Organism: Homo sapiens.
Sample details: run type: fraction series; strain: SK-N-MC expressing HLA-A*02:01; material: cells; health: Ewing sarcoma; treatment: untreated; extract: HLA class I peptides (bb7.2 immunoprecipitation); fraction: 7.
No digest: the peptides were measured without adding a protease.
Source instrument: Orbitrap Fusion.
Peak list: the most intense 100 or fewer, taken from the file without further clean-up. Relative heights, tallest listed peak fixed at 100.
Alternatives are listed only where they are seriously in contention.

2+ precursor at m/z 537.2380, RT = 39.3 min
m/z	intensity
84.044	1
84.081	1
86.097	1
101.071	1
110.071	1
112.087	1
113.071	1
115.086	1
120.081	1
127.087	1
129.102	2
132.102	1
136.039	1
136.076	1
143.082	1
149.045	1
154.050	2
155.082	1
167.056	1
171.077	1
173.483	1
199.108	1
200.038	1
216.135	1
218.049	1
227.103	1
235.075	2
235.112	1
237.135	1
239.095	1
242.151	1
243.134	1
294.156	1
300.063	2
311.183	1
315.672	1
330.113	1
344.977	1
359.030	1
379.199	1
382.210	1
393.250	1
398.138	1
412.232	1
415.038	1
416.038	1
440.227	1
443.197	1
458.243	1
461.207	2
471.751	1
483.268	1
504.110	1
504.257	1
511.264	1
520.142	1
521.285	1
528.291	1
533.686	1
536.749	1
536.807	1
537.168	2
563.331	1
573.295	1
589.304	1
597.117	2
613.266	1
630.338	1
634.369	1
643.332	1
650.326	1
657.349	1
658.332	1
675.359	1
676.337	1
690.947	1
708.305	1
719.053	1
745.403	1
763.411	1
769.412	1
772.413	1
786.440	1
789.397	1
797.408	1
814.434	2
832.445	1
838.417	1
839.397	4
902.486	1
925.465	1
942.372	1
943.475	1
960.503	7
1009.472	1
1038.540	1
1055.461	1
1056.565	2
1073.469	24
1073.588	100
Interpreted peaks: y1 +L = 132.102; y2 +C = 235.112; y4 +PE = 461.207; y5 +K = 589.304; y6 +S = 676.337; y7 +Y = 839.397; b2 +SM[Oxidation] = 235.075; b3 +Y = 398.138; b5 +SK = 613.266; b8 +PEC = 942.372; y4-H2O = 443.197; y6-H2O = 658.332; b2-CH4SO = 171.077; prec = 1073.469; imm(E-H2O) = 84.044; imm(K-NH3) = 84.081; imm(L/I) = 86.097; imm(Y) = 136.076
Sequence: SM[Oxidation]YSKPECL [90%]
Modifications: oxidation on M2
Molecular formula: C45H72N10O16S2
Bonds covered: 6 of 8
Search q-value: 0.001
Protein match: Arf-GAP with SH3 domain, ANK repeat and PH domain-containing protein 1 (ASAP1, Q9ULH1)
Location: 645-653
Taxon: Homo sapiens
Residues the ladder does not order: S1-M2, P6-E7